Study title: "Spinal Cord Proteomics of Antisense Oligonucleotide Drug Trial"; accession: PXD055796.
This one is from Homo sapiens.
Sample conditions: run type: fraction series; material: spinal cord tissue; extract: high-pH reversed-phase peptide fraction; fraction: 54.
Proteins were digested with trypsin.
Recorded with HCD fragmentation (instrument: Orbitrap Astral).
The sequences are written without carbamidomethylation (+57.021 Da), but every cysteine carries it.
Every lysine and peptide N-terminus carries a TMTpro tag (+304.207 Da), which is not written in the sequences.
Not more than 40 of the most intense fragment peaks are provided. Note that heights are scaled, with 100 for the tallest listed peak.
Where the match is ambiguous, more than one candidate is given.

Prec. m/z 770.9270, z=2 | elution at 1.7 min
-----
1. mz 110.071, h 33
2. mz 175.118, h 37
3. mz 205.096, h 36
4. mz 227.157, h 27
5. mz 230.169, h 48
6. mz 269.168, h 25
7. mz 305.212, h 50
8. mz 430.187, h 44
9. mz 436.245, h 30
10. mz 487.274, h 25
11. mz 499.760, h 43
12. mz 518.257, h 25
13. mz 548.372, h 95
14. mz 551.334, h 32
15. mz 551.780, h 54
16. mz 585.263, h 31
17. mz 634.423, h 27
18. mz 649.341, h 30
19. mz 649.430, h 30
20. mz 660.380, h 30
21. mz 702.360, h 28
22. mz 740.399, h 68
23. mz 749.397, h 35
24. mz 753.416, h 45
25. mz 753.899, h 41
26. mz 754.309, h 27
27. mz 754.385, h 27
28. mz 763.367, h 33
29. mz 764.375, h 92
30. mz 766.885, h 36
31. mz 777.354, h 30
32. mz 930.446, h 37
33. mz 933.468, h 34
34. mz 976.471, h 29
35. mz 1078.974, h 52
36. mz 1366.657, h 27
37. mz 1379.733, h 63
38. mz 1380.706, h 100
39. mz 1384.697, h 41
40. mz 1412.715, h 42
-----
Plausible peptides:
- SGAEDQTPK	98%
Mods: only the fixed ones
Theoretical neutral mass: 1539.8390 Da
Intensity explained: 20%
Backbone bonds with an ion: 4 of 8
Protein match: Trans-Golgi network integral membrane protein 2 (TGOLN2, O43493)
Taxon: Homo sapiens
Residues whose order the peaks leave open: S1-E4, P8-K9
What each peak is: cleaved tag (305.212); y2 (548.372); b4 (649.341); y3 (649.430); b5 (764.375); b7-NH3 (976.471)